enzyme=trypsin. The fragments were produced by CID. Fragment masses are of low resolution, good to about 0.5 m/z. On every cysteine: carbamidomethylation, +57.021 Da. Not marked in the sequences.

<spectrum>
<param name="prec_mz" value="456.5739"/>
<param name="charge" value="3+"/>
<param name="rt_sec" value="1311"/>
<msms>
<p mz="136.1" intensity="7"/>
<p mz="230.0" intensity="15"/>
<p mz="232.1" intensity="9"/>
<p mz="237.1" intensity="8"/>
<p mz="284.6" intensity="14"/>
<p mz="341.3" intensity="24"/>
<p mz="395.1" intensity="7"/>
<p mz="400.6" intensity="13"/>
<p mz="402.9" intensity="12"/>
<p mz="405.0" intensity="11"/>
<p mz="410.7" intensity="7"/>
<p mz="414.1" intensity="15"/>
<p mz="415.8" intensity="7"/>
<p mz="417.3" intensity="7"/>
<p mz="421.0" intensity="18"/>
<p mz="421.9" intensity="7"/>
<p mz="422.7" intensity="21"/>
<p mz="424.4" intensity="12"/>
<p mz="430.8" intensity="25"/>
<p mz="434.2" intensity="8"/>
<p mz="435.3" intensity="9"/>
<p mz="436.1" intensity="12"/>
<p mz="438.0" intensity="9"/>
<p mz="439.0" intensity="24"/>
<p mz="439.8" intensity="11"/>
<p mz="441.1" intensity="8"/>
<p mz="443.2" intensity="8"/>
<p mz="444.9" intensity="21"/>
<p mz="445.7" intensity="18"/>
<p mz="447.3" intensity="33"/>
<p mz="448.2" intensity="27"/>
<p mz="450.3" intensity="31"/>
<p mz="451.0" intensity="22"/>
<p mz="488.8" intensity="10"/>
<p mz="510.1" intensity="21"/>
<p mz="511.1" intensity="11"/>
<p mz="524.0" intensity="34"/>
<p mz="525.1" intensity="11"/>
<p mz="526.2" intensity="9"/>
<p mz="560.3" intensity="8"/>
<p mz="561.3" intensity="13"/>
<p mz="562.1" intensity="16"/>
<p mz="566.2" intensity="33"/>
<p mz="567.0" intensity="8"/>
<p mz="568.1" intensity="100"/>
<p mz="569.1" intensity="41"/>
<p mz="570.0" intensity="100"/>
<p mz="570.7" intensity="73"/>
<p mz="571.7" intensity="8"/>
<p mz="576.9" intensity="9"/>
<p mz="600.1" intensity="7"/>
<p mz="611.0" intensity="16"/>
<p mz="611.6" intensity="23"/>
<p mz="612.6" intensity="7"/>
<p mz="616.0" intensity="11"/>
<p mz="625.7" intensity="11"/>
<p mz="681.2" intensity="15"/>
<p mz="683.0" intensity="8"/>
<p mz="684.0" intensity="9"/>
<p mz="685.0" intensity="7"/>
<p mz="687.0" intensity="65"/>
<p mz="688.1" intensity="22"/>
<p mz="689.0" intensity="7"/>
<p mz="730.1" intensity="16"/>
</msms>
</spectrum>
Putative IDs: {"HVTGEYIGGHAVK": "50%", "HVTGEYLGGHAVK": "50%"}
I/L variants: identical fragment masses.
Precursor neutral mass: 1366.700 Da
Labelled peaks, assuming the first: 136.1 imm Y, 237.1 b2, 284.6 y6^2, 341.3 y7^2, 395.1 b4, 400.6 b7^2, 422.7 y8^2, 436.1 y4-H2O, 450.3 prec-H2O^3, 524.0 b5, 525.1 b5 iso1, 566.2 y11^2, 568.1 y6, 569.1 y6 iso1, 616.0 y12^2, 681.2 y7, 687.0 b6, 688.1 b6 iso1